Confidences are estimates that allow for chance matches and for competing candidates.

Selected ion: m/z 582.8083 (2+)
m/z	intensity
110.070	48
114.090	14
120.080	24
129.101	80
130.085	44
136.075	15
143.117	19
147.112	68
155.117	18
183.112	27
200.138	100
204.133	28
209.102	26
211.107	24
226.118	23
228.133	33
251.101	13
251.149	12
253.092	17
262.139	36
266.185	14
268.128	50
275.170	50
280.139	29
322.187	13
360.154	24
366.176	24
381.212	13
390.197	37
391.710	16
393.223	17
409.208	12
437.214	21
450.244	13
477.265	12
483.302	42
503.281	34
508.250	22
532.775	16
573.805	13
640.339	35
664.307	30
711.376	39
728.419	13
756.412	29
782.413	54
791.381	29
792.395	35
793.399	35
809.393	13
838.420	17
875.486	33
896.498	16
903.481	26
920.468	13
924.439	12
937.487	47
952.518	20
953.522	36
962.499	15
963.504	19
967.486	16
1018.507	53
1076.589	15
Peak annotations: y1 at 147.112; y2 at 262.139; y3 at 409.208; y6 at 838.420; y7 at 937.487; b2 at 228.133; b4 at 483.302; b6 at 756.412; b7 at 903.481; b8 at 1018.507; y1-H2O at 129.101; y1-NH3 at 130.085; y5-H2O at 664.307; y7-NH3 at 920.468; b2-NH3 at 211.107; a2 at 200.138; a6 at 728.419; a7 at 875.486; p-H2O++ at 573.805; F immonium at 120.080
Leading candidate: NIVRW[+15.9949]AFDK
Assignment confidence: 0.75

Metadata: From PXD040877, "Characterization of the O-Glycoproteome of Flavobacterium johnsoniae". Sample: Flavobacterium johnsoniae UW101. Conditions of this sample: strain: UW101; material: soluble fraction; extract: SDS-PAGE gel bands, trypsin digest. The digestion used trypsin. The peptides were measured on Orbitrap Fusion Lumos.